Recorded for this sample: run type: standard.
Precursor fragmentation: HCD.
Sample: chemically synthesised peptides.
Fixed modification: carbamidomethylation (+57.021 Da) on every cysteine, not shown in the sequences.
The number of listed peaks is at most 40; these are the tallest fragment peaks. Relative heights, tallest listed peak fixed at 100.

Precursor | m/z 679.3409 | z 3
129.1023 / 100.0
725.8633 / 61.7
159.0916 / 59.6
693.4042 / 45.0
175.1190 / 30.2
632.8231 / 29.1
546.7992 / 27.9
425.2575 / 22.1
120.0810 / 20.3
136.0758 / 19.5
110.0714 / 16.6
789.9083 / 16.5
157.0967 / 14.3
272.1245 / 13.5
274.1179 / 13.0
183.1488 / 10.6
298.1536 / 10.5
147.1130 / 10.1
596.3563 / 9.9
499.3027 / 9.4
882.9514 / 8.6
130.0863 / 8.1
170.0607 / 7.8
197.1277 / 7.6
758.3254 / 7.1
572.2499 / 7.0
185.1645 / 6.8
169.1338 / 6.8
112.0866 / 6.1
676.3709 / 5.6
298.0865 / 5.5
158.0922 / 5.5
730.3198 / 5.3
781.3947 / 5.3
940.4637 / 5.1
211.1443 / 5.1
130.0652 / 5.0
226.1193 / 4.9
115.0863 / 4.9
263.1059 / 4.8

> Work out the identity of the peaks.
mz,ion
175.1190,y1
499.3027,y5
596.3563,y6
693.4042,y7
425.2575,y8^2+
546.7992,y10^2+
632.8231,y12^2+
725.8633,y13^2+
789.9083,y14^2+
882.9514,y15^2+
940.4637,y16^2+
157.0967,b2
272.1245,b3
158.0922,y1-NH3
781.3947,y14-NH3^2+
129.1023,a2
112.0866,immonium R-NH3
159.0916,immonium W

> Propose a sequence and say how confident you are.
GVDWKWGDQDRPPPGLGR
Confidence: 99%
Also possible: none close